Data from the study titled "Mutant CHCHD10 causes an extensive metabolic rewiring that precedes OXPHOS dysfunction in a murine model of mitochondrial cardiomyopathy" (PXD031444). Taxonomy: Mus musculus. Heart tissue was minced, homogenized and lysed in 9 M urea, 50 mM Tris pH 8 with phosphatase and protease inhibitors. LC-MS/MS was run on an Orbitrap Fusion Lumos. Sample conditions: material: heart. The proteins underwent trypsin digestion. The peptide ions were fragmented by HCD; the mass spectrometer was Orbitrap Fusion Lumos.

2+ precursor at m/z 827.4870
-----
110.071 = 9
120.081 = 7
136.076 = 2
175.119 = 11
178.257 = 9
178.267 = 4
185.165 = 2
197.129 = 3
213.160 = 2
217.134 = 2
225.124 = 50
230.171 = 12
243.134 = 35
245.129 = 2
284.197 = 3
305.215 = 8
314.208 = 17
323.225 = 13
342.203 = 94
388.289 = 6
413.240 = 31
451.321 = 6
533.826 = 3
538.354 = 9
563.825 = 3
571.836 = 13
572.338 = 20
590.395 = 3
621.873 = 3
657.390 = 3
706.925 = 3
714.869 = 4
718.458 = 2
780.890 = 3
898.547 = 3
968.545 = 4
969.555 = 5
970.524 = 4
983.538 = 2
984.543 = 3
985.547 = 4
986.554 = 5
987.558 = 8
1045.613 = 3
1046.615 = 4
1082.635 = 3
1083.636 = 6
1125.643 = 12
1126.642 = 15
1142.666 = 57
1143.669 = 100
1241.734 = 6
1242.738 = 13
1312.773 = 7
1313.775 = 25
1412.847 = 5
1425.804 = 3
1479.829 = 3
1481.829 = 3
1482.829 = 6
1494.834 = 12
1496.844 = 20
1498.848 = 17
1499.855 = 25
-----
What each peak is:
| m/z | ion |
|---|---|
| 175.119 | y1 +R |
| 898.547 | y4 +YQK(+304.21) |
| 1045.613 | y5 +F |
| 1142.666 | y6 +P |
| 571.836 | y6^2 |
| 1241.734 | y7 +V |
| 1312.773 | y8 +A |
| 243.134 | b2 +(+42.01)-SL |
| 342.203 | b3 +V |
| 413.240 | b4 +A |
| 590.395 | y2-17 |
| 718.458 | y3-17 |
| 1125.643 | y6-17 |
| 225.124 | b2-18 |
| 314.208 | a3 |
| 185.165 | int. LV-28 |
| 197.129 | int. VP |
| 213.160 | int. LV |
| 217.134 | int. PF-28 |
| 245.129 | int. PF |
| 284.197 | int. LVA |
| 120.081 | immonium F |
| 136.076 | immonium Y |
| 305.215 | intact tag |
| 1126.642 | y6-17 isotope |
Ranked matches:
* (+42.01)-SLVAVPFYQK(+304.21)R (0.99)
Chemical formula: C72[13C]7H125N17[15N]2O19
Calculated mass: 1652.9575 Da
Precursor mass error: +1.2 ppm
Bonds covered: 7 of 10
Organism: Mus musculus
Order not fixed by the main ion series: S1-L2, Y8-K10